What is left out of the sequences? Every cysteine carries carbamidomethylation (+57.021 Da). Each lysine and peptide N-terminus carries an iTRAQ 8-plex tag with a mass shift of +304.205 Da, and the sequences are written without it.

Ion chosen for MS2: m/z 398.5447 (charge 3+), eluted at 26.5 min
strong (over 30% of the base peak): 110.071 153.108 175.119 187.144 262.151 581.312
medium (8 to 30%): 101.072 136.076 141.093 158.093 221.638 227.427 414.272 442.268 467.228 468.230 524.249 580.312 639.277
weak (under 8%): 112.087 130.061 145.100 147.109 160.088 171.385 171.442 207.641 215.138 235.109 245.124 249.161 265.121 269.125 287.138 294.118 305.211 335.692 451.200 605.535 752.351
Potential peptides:
1) HLDFDSR: 95%
Modifications: only the fixed ones | Elemental formula: C45[13C]7H80N15[15N]O16 | Calculated monoisotopic mass: 1192.6143 Da | Mass error: -1.7 ppm | Matched intensity: 47% | Cleavages seen: 5 of 6 | Observed mass: 1192.612 Da
Peak identities: y1 +R = 175.119, y2 +S = 262.151, y4 +FD = 524.249, y5 +D = 639.277, y6 +L = 752.351, b1 +H = 442.268, b1++ = 221.638, b3++ +LD = 335.692, y1-NH3 = 158.093, y2-NH3 = 245.124, a1 = 414.272, immonium H = 110.071, immonium R-NH3 = 112.087, intact tag = 305.211

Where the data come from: The biological material was derived from Capra hircus. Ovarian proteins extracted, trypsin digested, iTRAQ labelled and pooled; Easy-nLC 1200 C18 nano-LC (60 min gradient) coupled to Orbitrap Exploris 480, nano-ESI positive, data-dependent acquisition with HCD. Conditions of this sample: strain: Anhui white goat; material: ovary; itraq mix: prepubertal and pubertal ovaries. Proteolytic enzyme: trypsin.